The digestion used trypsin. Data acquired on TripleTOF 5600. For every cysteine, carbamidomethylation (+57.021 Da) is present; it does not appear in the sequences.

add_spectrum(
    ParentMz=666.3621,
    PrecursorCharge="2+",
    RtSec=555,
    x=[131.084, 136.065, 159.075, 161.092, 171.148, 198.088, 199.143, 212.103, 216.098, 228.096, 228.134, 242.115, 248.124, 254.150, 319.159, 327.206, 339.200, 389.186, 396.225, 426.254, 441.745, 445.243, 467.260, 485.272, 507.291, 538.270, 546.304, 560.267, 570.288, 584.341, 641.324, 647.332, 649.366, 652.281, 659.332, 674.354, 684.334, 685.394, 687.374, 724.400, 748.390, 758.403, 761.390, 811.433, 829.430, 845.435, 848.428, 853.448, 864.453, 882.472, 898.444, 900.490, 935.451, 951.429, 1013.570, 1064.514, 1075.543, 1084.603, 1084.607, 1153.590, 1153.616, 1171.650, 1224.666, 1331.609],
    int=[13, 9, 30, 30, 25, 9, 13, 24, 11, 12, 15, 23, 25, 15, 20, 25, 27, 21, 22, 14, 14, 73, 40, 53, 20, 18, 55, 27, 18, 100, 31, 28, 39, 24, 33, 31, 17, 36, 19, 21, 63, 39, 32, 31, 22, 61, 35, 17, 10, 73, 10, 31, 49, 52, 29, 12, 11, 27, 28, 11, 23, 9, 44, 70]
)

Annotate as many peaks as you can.
161.092	y2 +AA
248.124	y3 +S
319.159	y4 +A
647.332	y8
748.390	y9 +T
199.143	b2 +VV
327.206	b3 +Q
485.272	b5 +SA
584.341	b6 +V
685.394	b7 +T
829.430	b9 +GS
900.490	b10 +A
1013.570	b11 +I
1084.603	b12 +A
1171.650	b13 +S
396.225	b4-18
467.260	b5-18
724.400	b8-18
811.433	b9-18
882.472	b10-18
1153.616	b13-18
1224.666	b14-18
171.148	a2
159.075	internal-SA
198.088	internal-QS-18
216.098	internal-QS
228.134	internal-VQ

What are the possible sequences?
1) VVQSAVTGSAIASAA (99%)

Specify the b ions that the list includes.
b2, b3, b5, b6, b7, b9, b10, b11, b12 and b13.

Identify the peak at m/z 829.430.
The signal at m/z 829.430 corresponds to b9, namely the first 9 residues (VVQSAVTGS), charge 1+.

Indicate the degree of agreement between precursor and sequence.
The calculated value is m/z 666.3619, and the resulting error is +0.3 ppm.

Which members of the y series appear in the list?
y2, y3, y4, y8 and y9.